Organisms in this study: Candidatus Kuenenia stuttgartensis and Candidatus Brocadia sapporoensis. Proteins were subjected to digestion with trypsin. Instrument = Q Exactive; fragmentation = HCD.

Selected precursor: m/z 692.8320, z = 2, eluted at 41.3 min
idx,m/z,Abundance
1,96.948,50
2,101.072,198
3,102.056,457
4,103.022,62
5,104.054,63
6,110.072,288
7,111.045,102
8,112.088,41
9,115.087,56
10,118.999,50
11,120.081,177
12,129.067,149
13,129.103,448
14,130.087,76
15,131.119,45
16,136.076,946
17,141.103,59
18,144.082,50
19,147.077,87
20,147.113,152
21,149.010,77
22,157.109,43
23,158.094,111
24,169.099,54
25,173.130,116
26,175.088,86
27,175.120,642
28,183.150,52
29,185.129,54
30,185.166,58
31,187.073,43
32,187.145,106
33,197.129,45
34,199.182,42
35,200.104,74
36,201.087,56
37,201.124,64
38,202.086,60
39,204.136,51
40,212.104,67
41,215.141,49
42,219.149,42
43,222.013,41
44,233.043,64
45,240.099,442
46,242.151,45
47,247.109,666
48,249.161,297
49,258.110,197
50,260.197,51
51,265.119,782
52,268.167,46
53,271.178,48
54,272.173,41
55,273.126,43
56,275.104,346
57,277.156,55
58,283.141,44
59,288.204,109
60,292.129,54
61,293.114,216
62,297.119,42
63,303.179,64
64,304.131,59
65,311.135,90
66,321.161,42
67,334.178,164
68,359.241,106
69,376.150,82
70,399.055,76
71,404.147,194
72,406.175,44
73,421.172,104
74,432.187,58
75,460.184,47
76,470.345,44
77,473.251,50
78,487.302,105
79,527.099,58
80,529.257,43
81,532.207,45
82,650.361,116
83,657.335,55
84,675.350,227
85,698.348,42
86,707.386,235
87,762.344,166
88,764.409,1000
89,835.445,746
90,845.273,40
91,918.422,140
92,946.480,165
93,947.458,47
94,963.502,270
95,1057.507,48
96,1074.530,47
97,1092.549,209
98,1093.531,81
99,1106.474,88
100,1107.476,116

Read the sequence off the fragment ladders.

From precursor m/z 692.8320 and charge 2+, the neutral mass comes to 1383.649 Da.

y series | from C-terminus | start H2O + H+ (19.018):
y1 175.120: +156.102 = R
y2 288.204: +113.084 = L/I
y3 359.241: +71.037 = A
y4 487.302: +128.061 = Q
y5 650.361: +163.059 = Y
y6 707.386: +57.025 = G
y7 764.409: +57.023 = G
y8 835.445: +71.036 = A
y9 963.502: +128.057 = Q
y10 1092.549: +129.047 = E
From the final y ion to the full peptide (MH+): 292.11 = a gap, perhaps E + Y

So far the sequence reads [292.11]EQAGGYQALR, with masses in place of the unread parts. I and L are not distinguished.

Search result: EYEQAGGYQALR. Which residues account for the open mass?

292.11 = EY (calculated 292.106)
The whole peptide comes to 1383.642 Da, against 1383.649 measured.

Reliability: 0.99
Fragment annotation:
ion	m/z
imm(Q)	101.072
a1	102.056
imm(R-NH3)	112.088
int AG	129.067
imm(Y)	136.076
y1-H2O	157.109
y1-NH3	158.094
y1	175.120
int AL	185.129
int QA	200.104
int EQ-H2O	240.099
int EQ	258.110
a2	265.119
y2-NH3	271.178
b2-H2O	275.104
y2	288.204
int YQ	292.129
b2	293.114
y3	359.241
b3-H2O	404.147
int GGYQ	406.175
int YEQ	421.172
y4	487.302
b4-H2O	532.207
y5	650.361
y6	707.386
y7	764.409
y8	835.445
y9-NH3	946.480
y9	963.502
y10-H2O	1074.530
y10	1092.549